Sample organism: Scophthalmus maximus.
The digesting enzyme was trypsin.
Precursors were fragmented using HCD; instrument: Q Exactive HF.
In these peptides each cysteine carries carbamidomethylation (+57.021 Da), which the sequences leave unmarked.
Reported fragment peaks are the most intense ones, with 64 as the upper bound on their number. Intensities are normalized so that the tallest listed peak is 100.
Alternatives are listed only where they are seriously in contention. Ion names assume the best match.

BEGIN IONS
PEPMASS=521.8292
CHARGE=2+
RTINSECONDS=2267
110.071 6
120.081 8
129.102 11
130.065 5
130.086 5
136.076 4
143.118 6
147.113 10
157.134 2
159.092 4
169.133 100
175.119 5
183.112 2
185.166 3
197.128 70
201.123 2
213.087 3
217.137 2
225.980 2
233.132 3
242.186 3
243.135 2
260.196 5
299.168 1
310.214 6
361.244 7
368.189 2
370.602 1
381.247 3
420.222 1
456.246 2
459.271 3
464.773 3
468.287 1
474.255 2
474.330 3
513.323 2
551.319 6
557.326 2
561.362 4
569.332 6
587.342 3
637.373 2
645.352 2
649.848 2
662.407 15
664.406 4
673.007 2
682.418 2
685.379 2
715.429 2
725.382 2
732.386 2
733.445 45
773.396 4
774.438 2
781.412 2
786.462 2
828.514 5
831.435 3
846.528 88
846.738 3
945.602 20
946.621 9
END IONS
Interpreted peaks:
- y(1)+ +K, 147.113
- y(2)+ +I, 260.196
- y(3)+ +T, 361.244
- y(4)+ +L, 474.330
- y(5)+ +S, 561.362
- y(6)+ +T, 662.407
- y(7)+ +A, 733.445
- y(8)+ +I, 846.528
- y(9)+ +V, 945.602
- b(2)+ +PV, 197.128
- b(3)+ +I, 310.214
- b(4)+ +A, 381.247
- b(6)+ +TS, 569.332
- b(7)+ +L, 682.418
- y(1)-H2O+, 129.102
- y(1)-NH3+, 130.086
- y(2)-H2O+, 242.186
- y(7)-H2O+, 715.429
- y(8)-H2O+, 828.514
- b(6)-H2O+, 551.319
- b(7)-H2O+, 664.406
- a(2)+, 169.133
- parent-NH3++, 513.323
- SL-H2O internal, 183.112
- SL internal, 201.123
Ranked matches:
#1 PVIATSLTIK [very high]
Modified residues: none | Formula: C48H87N11O14 | Bonds covered: 9 of 9 | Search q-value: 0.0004 | Protein match: NHP2-like protein 1 (snu13b, A0A8D3DME2) | Residues: 102-111 | Taxon: Scophthalmus maximus | Precursor neutral mass: 1041.644 Da | Residues the ladder does not order: none